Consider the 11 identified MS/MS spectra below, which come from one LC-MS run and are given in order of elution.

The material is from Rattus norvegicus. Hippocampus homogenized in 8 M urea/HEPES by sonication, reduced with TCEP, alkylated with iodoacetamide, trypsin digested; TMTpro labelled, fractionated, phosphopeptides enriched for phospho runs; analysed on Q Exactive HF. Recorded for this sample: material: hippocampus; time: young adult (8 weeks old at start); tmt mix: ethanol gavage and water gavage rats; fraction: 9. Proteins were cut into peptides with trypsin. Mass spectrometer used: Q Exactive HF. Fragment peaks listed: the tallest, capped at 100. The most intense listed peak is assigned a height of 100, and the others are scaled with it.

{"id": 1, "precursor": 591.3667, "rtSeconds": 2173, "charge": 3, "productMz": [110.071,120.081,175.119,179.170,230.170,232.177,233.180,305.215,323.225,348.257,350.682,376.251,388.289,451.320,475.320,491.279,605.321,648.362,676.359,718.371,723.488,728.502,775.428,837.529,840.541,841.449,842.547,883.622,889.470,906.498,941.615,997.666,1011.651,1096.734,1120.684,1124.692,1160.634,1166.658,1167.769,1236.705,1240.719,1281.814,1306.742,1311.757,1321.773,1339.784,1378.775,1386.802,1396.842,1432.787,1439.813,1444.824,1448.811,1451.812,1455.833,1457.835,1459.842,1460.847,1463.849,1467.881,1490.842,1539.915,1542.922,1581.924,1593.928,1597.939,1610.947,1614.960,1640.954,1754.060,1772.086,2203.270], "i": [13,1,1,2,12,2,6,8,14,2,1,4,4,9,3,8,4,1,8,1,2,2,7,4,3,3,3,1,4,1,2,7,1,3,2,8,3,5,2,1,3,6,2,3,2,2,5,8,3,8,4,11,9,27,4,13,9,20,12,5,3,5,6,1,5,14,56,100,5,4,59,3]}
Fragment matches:
ion	m/z
intact tag	305.215
a1	348.257
b1	376.251
y1	451.320
b2	491.279
b3	605.321
a4	648.362
b4	676.359
b5	775.428
y2	883.622
b6	889.470
y3	997.666
y4	1096.734
y5	1167.769
y6	1281.814
b7	1321.773
y7	1396.842
p	1772.086
Top candidate: (tmtpro)-ADNAVNK(tmtpro)K(tmtpro)
Conf.: 0.90
Precursor mass error: +0.5 ppm | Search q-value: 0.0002

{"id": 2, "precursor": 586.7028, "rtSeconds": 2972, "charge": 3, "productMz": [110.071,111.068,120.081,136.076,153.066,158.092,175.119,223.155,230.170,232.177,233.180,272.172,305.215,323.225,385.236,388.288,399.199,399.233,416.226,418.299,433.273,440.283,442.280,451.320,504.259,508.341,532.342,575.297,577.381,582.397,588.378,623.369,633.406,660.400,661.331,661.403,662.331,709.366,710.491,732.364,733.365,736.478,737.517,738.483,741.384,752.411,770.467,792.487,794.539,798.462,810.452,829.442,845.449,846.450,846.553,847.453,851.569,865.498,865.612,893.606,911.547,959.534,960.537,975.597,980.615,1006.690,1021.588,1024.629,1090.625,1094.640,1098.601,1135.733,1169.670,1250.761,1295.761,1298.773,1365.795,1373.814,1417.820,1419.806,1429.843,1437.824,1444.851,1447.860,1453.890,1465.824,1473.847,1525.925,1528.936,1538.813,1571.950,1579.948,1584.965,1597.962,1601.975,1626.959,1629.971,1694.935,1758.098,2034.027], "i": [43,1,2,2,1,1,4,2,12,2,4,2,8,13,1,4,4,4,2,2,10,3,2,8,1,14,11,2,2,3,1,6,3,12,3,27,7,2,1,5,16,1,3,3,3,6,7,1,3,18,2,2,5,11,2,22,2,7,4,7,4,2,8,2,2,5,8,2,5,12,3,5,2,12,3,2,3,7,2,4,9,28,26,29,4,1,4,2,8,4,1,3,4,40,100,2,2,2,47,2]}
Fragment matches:
ion	m/z
intact tag	305.215
y1	451.320
y2	508.341
y3	623.369
b1	737.517
y4	752.411
b2	794.539
y5	865.498
a3	865.612
b3	893.606
b4	1006.690
y7	1021.588
b5	1135.733
b6	1250.761
p	1758.098
Top candidate: (tmtpro)-K(tmtpro)GVLEDGK(tmtpro)
Conf.: 0.90
Precursor mass error: -0.2 ppm | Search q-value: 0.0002

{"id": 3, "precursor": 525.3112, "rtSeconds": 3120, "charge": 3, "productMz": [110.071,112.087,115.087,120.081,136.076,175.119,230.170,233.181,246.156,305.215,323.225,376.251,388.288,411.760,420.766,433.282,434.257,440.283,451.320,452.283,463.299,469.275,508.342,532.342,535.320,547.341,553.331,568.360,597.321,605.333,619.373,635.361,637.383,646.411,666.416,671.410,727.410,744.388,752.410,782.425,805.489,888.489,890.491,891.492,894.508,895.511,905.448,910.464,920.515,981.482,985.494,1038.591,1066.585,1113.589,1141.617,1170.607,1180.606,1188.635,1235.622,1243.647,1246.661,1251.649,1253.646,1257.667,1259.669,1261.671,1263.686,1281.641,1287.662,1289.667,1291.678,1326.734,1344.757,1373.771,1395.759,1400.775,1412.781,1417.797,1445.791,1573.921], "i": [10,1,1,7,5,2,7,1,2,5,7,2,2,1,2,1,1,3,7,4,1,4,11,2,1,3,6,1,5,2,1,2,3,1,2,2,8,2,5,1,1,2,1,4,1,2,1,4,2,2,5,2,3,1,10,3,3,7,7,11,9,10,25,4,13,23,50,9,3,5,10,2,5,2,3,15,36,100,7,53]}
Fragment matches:
ion	m/z
R-NH3 immonium	112.087
F immonium	120.081
intact tag	305.215
b4(2+)	411.760
y1	451.320
b1	452.283
b5(2+)	469.275
y2	508.342
b2-H2O	535.320
b2	553.331
y3-H2O	619.373
y3	637.383
b3	666.416
y4	752.410
b4-NH3	805.489
y5-NH3	891.492
b5-NH3	920.515
a6	1038.591
b6	1066.585
p	1573.921
Top candidate: (tmtpro)-FTLRDEGK(tmtpro)
Conf.: 0.90
Precursor mass error: -0.2 ppm | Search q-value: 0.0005

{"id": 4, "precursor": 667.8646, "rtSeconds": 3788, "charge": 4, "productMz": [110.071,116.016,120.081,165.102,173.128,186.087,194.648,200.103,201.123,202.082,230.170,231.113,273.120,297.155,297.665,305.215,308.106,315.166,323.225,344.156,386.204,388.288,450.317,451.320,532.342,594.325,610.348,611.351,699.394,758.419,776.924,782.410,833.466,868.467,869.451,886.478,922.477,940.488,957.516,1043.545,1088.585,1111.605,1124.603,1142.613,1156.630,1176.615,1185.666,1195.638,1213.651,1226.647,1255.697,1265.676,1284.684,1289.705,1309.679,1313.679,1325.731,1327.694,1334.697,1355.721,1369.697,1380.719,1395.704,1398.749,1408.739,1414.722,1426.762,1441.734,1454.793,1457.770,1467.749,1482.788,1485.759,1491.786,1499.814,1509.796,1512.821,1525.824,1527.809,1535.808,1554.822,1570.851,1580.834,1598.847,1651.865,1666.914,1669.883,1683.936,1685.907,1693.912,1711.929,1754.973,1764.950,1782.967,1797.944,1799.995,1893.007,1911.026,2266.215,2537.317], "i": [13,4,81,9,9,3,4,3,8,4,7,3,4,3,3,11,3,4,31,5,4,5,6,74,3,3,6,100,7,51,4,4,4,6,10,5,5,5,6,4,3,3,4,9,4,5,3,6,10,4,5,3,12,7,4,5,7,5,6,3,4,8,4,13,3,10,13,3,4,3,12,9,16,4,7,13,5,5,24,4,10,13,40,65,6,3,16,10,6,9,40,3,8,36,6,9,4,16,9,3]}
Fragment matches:
ion	m/z
H immonium	110.071
F immonium	120.081
int. SI-CO	173.128
int. NA	186.087
int. AQ	200.103
int. SI	201.123
int. SN	202.082
int. SNA	273.120
int. SIN-H2O	297.155
y2-NH3(2+)	297.665
intact tag	305.215
int. FC(cam)	308.106
int. SIN	315.166
int. SNAA	344.156
y1	451.320
y2-NH3	594.325
y2	611.351
y3	758.419
y4-H2O	868.467
y4-NH3	869.451
y4	886.478
y5-NH3	940.488
y5	957.516
y7-NH3	1124.603
b10	1289.705
b11-H2O	1408.739
b11	1426.762
a12	1499.814
b12-H2O	1509.796
b12	1527.809
a13	1570.851
b13-H2O	1580.834
b13	1598.847
a14	1683.936
b14-H2O	1693.912
b14	1711.929
a15	1754.973
b15-H2O	1764.950
b15	1782.967
b16-H2O	1893.007
b16	1911.026
Top candidate: (tmtpro)-ISNAAVSINDHTALAQFC(cam)K(tmtpro)
Conf.: 0.98
Precursor mass error: -0.3 ppm | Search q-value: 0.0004

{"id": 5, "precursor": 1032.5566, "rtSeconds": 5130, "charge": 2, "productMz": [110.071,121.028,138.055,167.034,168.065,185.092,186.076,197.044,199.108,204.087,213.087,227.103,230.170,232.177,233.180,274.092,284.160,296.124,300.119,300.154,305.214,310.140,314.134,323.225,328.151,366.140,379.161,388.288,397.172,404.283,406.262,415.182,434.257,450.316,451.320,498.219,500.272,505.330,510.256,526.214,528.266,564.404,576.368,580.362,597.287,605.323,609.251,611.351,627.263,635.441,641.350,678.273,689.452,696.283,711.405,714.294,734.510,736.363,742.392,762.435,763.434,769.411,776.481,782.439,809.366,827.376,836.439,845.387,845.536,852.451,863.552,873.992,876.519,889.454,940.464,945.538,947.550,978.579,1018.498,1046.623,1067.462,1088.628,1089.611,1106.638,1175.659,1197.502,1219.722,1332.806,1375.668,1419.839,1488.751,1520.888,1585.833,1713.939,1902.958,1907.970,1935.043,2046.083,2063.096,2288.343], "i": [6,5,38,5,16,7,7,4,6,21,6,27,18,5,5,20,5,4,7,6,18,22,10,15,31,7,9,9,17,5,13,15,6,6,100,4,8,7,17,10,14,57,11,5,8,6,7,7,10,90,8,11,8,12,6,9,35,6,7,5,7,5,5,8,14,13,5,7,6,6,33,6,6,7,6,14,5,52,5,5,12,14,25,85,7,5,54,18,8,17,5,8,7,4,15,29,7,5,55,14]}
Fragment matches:
ion	m/z
intact tag	305.214
b1	406.262
y1	451.320
b2	505.330
b3	576.368
y2	611.351
b4	689.452
y10-NH3(2+)	736.363
y3	742.392
y4	889.454
b7	947.550
y5	1018.498
b8	1046.623
b9	1175.659
y9	1375.668
y10	1488.751
Top candidate: (tmtpro)-TVALGSNVEFMC(cam)K(tmtpro)
Conf.: 0.90
Precursor mass error: -2.6 ppm | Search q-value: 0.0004

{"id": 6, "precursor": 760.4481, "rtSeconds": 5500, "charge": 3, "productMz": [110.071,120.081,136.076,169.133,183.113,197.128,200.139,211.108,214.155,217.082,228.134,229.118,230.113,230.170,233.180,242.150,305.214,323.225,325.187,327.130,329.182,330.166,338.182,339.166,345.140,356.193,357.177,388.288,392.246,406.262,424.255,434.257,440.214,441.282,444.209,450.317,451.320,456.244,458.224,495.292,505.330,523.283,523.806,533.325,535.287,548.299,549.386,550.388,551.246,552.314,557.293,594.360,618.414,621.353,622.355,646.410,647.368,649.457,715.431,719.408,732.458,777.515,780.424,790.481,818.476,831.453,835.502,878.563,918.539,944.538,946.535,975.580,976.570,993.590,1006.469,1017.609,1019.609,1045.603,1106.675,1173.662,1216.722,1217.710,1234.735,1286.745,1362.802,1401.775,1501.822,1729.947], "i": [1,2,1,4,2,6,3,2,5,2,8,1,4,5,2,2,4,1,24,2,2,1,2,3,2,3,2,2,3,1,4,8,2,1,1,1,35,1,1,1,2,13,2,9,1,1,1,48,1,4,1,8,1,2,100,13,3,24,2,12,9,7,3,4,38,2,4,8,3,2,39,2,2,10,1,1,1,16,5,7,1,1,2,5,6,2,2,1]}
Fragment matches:
ion	m/z
int. VP-CO	169.133
int. VP	197.128
int. VQ-CO	200.139
int. QL-CO	214.155
int. DT	217.082
int. VQ	228.134
int. LD	229.118
int. TQ	230.113
int. QL	242.150
intact tag	305.214
int. PVQ	325.187
int. DTQ-H2O	327.130
int. TQV	329.182
int. LDT	330.166
int. DTQ	345.140
int. QVQ	356.193
int. QLD	357.177
b1	392.246
int. VPVQ	424.255
int. DTQV	444.209
y1	451.320
int. VQLD	456.244
int. QLDT	458.224
a2	495.292
b2	523.283
y2	550.388
int. PVQVQ	552.314
a3	594.360
b3	622.355
y3	649.457
b4	719.408
y4	777.515
a5	790.481
b5	818.476
y5	878.563
a6	918.539
b6	946.535
y6-H2O	975.580
y6-NH3	976.570
y6	993.590
a7	1017.609
b7	1045.603
y7	1106.675
b8	1173.662
y8-H2O	1216.722
y8-NH3	1217.710
y8	1234.735
b9	1286.745
b10	1401.775
b13	1729.947
Top candidate: (tmtpro)-SMVPVQVQLDTQVVK(tmtpro)
Conf.: 0.99
Precursor mass error: +0.4 ppm | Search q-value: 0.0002

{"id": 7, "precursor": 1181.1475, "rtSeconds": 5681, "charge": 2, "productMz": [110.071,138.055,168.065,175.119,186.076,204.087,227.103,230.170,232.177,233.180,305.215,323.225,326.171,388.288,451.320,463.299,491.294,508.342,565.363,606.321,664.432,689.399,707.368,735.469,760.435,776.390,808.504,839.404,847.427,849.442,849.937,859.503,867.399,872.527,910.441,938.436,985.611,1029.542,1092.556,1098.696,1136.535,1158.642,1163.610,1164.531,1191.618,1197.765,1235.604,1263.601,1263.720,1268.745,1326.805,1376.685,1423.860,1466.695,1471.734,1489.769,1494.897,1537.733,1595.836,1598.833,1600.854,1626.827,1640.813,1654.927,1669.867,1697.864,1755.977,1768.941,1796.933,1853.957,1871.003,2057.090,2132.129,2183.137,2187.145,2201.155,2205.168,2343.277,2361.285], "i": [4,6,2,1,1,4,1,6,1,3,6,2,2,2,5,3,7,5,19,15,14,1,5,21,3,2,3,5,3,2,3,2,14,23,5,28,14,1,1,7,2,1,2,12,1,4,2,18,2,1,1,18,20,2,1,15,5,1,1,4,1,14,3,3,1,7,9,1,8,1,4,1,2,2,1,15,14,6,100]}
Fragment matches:
ion	m/z
H immonium	110.071
int. PE	227.103
intact tag	305.215
int. PEV	326.171
y1	451.320
a1	463.299
b1	491.294
y2	508.342
y3	565.363
b2	606.321
y4	664.432
int. PEVILH	689.399
b3	707.368
y5	735.469
a4	839.404
b12(2+)	849.442
b12(2+) 13C	849.937
b4	867.399
y6	872.527
a5	910.441
b5	938.436
y7	985.611
y8	1098.696
a7	1136.535
b7	1164.531
y9	1197.765
a8	1235.604
b8	1263.601
y10	1326.805
b9	1376.685
y11	1423.860
b10	1489.769
y12	1494.897
a11	1598.833
b11	1626.827
y13	1654.927
a12	1669.867
b12	1697.864
y14	1755.977
a13	1768.941
b13	1796.933
b14	1853.957
y15	1871.003
p	2361.285
Top candidate: (tmtpro)-WDTC(cam)APEVILHAVGGK(tmtpro)
Conf.: 0.99
Precursor mass error: -0.1 ppm | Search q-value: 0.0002

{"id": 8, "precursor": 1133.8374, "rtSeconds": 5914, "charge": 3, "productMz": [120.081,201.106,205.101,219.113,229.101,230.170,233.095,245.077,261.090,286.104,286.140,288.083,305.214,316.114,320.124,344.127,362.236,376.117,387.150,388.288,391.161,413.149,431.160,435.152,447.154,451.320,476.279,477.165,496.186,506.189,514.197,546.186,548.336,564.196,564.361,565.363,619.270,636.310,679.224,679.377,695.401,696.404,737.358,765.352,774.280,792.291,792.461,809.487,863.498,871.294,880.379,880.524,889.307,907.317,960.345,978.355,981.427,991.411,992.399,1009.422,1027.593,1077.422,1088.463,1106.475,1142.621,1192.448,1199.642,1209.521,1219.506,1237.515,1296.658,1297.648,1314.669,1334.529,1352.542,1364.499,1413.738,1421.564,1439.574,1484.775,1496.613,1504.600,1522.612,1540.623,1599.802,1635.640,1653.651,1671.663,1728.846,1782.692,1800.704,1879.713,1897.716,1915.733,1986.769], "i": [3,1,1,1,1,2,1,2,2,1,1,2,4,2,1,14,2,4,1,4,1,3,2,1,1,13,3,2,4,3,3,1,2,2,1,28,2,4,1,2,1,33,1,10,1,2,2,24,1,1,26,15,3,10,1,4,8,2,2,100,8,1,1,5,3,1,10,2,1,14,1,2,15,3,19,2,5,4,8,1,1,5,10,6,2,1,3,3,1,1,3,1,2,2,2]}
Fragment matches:
ion	m/z
F immonium	120.081
int. PM-CO	201.106
int. TM-CO	205.101
int. FA	219.113
int. PM	229.101
int. TM	233.095
int. ED	245.077
int. ME	261.090
int. DAV	286.140
int. DGD	288.083
intact tag	305.214
int. EDA	316.114
int. GDF	320.124
int. PMD	344.127
b1	362.236
int. MED	376.117
int. VDGD	387.150
int. GDFA	391.161
int. PMDS	431.160
int. MDST	435.152
int. MEDA	447.154
y1	451.320
b2	476.279
int. TMED	477.165
y2-NH3	548.336
y2	565.363
b3	636.310
y3-NH3	679.377
y3	696.404
a4	737.358
b4	765.352
y4-NH3	792.461
y4	809.487
y5-NH3	863.498
b5	880.379
y5	880.524
a6	981.427
b6-H2O	991.411
b6-NH3	992.399
b6	1009.422
y6	1027.593
b7-H2O	1088.463
b7	1106.475
y7	1142.621
y8	1199.642
a8	1209.521
b8-H2O	1219.506
b8	1237.515
y9-H2O	1296.658
y9-NH3	1297.648
y9	1314.669
b9-H2O	1334.529
b9	1352.542
y10	1413.738
b10-H2O	1421.564
b10	1439.574
y11	1484.775
b11-H2O	1522.612
b11	1540.623
y12	1599.802
b12-H2O	1653.651
b12	1671.663
y13	1728.846
b13-H2O	1782.692
b13	1800.704
b14-H2O	1897.716
b14	1915.733
b15	1986.769
Top candidate: (tmtpro)-GNC(cam)EDEPMDSTMEDAVDGDFALMNK(tmtpro)
Conf.: 0.99
Precursor mass error: -0.1 ppm | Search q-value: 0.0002

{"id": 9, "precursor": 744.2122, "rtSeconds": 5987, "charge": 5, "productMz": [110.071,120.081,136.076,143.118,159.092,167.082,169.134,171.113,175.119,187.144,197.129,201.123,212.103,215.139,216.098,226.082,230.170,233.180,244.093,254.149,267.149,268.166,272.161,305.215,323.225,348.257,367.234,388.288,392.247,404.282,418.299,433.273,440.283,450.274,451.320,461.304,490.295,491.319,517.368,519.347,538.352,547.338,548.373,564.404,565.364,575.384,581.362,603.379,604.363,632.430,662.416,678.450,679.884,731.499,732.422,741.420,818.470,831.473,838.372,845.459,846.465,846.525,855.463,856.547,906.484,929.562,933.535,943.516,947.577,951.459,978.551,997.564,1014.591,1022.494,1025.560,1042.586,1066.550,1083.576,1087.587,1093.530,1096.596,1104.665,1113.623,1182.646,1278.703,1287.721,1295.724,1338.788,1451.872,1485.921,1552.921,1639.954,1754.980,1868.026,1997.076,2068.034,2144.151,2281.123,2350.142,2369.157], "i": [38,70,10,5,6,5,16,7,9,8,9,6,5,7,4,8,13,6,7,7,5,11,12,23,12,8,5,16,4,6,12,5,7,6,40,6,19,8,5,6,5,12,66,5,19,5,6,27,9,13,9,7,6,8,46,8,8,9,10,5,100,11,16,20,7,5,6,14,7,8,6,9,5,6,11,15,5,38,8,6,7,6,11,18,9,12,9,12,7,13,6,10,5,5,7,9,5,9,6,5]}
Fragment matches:
ion	m/z
F immonium	120.081
int. GL-CO	143.118
int. PV-CO	169.134
int. GL	171.113
int. TI-CO	187.144
int. PV	197.129
int. VT	201.123
int. NP	212.103
int. TI	215.139
int. EN-CO	216.098
int. EN-H2O	226.082
int. EN	244.093
int. AVT-H2O	254.149
int. PVA	268.166
int. AVT	272.161
intact tag	305.215
int. PVAV	367.234
b2	433.273
y1	451.320
b3	490.295
y2	548.373
a4	575.384
int. PVAVTI	581.362
b4	603.379
y3	662.416
b5	732.422
a6	818.470
b6	846.465
y5	906.484
b7	943.516
a8	1014.591
b8-NH3	1025.560
b8	1042.586
b9-NH3	1096.596
b9	1113.623
b11-H2O	1295.724
y6	1338.788
y7	1451.872
y8	1552.921
y9	1639.954
y10	1754.980
y13	1997.076
y14	2144.151
Top candidate: (tmtpro)-GAGLENPVAVTIFFGANDSTLK(tmtpro)DENPK(tmtpro)
Conf.: 0.99
Precursor mass error: +0.1 ppm | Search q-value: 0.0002

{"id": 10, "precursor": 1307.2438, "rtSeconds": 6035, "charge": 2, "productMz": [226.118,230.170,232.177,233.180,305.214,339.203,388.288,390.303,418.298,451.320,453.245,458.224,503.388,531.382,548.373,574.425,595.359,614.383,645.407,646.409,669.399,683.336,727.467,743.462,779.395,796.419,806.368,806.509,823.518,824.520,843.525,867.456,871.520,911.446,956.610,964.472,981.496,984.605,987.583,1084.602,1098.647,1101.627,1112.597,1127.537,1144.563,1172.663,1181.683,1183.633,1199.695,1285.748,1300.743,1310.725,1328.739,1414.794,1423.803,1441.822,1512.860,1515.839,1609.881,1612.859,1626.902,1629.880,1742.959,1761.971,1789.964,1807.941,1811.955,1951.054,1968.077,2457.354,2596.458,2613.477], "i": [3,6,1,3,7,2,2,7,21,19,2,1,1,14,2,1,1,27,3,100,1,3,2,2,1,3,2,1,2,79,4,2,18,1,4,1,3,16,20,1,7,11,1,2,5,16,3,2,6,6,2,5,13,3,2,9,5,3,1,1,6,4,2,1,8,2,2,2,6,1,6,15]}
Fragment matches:
ion	m/z
int. PQ	226.118
intact tag	305.214
int. PQI	339.203
a1	390.303
b1	418.298
y1	451.320
int. PQIN	453.245
int. INTE	458.224
a2	503.388
b2	531.382
y2	614.383
b3	646.409
int. PQINTE	683.336
y3	727.467
b4	743.462
y4-H2O	806.509
y4	824.520
a5	843.525
b5	871.520
a6	956.610
b6	984.605
y5	987.583
y6-NH3	1084.602
b7	1098.647
y6	1101.627
y7	1172.663
b8-H2O	1181.683
b8	1199.695
y8	1285.748
a9	1300.743
b9-H2O	1310.725
b9	1328.739
y9	1414.794
b10-H2O	1423.803
b10	1441.822
b11	1512.860
y10	1515.839
b12-NH3	1609.881
y11-NH3	1612.859
b12	1626.902
y11	1629.880
y12	1742.959
a13	1761.971
b13	1789.964
y14-NH3	1951.054
y14	1968.077
p	2613.477
Top candidate: (tmtpro)-LLDPQINTEIANYPIYK(tmtpro)
Conf.: 0.99
Precursor mass error: +0.8 ppm | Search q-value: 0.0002

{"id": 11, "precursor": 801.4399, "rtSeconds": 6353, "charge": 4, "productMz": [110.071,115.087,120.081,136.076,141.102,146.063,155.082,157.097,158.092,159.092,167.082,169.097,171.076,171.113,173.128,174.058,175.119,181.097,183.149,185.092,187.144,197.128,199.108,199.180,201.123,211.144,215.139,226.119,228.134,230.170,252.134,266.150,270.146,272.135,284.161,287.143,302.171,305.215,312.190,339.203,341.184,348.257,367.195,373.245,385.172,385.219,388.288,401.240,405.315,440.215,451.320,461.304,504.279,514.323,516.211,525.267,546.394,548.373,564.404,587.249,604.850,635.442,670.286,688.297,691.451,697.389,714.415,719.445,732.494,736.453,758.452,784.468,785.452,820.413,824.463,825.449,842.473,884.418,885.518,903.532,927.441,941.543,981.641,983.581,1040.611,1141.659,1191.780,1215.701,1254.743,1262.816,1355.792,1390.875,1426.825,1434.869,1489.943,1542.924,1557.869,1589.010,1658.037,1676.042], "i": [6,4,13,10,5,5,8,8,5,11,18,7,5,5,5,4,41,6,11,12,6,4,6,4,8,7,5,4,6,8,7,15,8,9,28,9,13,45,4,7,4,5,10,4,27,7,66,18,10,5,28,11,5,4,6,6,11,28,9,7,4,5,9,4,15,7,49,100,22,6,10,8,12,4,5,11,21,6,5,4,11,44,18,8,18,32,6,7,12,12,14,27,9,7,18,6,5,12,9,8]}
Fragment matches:
ion	m/z
a1	146.063
y1-NH3	158.092
b1	174.058
y1	175.119
int. APT-H2O	252.134
int. PSV-H2O	266.150
int. APT	270.146
y2-H2O	272.135
int. PSV	284.161
b2	287.143
intact tag	305.215
int. PLT	312.190
int. QPL	339.203
int. APTA	341.184
int. PTAD	385.172
y3-H2O	385.219
y4	504.279
int. PTADM	516.211
int. PTADMA	587.249
a3	691.451
y6-NH3	697.389
y6	714.415
b3	719.445
y7-H2O	824.463
y7-NH3	825.449
y7	842.473
b5-H2O	885.518
b5	903.532
y8	941.543
y9	1040.611
y10	1141.659
y11	1254.743
y12	1355.792
y13	1426.825
y14	1557.869
Top candidate: (ac)-MLK(tmtpro)PSVTSAPTADMATLTVVQPLTLDR
Conf.: 0.99
Precursor mass error: -0.3 ppm | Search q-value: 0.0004